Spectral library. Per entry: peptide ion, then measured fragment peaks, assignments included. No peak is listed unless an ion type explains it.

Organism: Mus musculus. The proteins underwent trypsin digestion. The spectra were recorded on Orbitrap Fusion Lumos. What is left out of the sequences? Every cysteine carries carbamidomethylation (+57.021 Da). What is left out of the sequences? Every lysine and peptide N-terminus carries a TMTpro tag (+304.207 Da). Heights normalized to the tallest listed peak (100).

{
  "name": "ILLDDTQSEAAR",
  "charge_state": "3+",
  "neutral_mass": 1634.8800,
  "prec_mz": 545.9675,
  "Mz": [175.119,305.214,317.193,390.303,418.298,446.235,531.382,533.267,644.299,644.466,661.325,759.492,762.374,874.518,992.424],
  "abundance": [23,29,17,25,100,13,93,49,15,19,22,17,13,20,10],
  "ann": ["y1+","whole tag","y3+","a1+","b1+","y4+","b2+","y5+","y6-NH3+","b3+","y6+","b4+","y7+","b5+","y9+"]
}
Match probability: 99%

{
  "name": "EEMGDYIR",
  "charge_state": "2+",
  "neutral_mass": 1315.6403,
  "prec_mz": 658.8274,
  "Mz": [136.075,158.092,175.118,271.176,288.203,304.095,305.214,434.257,451.266,467.161,563.299,566.295,754.359,866.386],
  "abundance": [39,13,85,9,8,9,51,7,100,6,18,13,21,68],
  "ann": ["immonium Y","y1-NH3+","y1+","y2-NH3+","y2+","internal-MGD","whole tag","b1+","y3+","internal-MGDY","b2+","y4+","y6+","b5+"]
}
Match probability: 99%

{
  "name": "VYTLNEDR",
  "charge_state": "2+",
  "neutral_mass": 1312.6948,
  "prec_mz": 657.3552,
  "Mz": [112.087,136.075,158.092,175.118,273.118,290.145,305.214,376.287,404.282,516.204,533.231,567.344,646.314,650.381,668.392,747.361,910.422],
  "abundance": [7,21,16,100,11,37,31,14,30,15,8,21,8,10,26,9,15],
  "ann": ["immonium R-NH3","immonium Y","y1-NH3+","y1+","y2-NH3+","y2+","whole tag","a1+","b1+","y4-NH3+","y4+","b2+","y5+","b3-H2O+","b3+","y6+","y7+"]
}
Match probability: 99%